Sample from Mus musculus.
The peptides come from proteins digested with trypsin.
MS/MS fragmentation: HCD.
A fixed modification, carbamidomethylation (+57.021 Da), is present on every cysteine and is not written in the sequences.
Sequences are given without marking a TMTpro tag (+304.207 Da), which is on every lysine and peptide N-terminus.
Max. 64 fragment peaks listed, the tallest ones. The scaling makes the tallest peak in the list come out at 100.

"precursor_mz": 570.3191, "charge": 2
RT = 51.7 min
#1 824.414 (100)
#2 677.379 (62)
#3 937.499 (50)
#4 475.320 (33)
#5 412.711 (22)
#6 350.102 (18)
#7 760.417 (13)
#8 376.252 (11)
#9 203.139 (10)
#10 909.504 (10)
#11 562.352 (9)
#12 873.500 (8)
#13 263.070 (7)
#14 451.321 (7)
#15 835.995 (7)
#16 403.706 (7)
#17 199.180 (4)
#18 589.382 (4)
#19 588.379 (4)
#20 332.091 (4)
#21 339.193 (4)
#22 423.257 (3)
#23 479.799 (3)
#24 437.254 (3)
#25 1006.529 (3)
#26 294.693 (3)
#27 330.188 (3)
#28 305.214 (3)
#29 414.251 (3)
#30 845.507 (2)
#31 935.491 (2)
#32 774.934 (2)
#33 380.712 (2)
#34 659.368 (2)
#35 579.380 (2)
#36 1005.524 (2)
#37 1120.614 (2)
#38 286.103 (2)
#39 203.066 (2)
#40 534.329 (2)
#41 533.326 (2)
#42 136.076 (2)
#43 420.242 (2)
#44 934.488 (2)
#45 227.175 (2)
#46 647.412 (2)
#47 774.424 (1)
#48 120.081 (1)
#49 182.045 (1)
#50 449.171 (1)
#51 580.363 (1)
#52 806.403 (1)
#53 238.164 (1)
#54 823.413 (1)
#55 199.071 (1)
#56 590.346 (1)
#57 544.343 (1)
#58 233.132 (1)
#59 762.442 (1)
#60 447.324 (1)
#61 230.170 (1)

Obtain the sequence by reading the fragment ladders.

Precursor record: m/z 570.3191 | charge 2+ | neutral mass 1138.624 Da.

From a start of one proton (1.007), the b ions read from the N-terminal end:
b1 376.252: +375.245 = A with the terminal +304.21
b2 475.320: +99.068 = V
b3 562.352: +87.032 = S
b4 677.379: +115.027 = D
b5 824.414: +147.035 = M(+15.99)
b6 937.499: +113.085 = L/I
Delta mass, final b ion to full peptide (MH+ minus water): 184.12 = maybe A + L/I; order not shown

Result: AVSDM(ox)L[184.12 Da], incomplete where a mass is shown. Each L may be isoleucine.

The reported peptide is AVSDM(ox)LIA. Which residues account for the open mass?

184.12 = IA (calculated 184.121)
Total: 1138.623 Da calculated, 1138.624 Da from the precursor.

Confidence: confident, 99%
Ion assignments:
199.180  int LI-CO
203.066  int SD
203.139  y2+
227.175  int LI
263.070  int DM(ox)
305.214  whole tag
332.091  int SDM(ox)-H2O
350.102  int SDM(ox)
376.252  b1+
447.324  a2+
449.171  int VSDM(ox)
475.320  b2+
544.343  b3-H2O+
562.352  b3+
659.368  b4-H2O+
677.379  b4+
760.417  b5-CH4SO+
806.403  b5-H2O+
824.414  b5+
873.500  b6-CH4SO+
909.504  a6+
937.499  b6+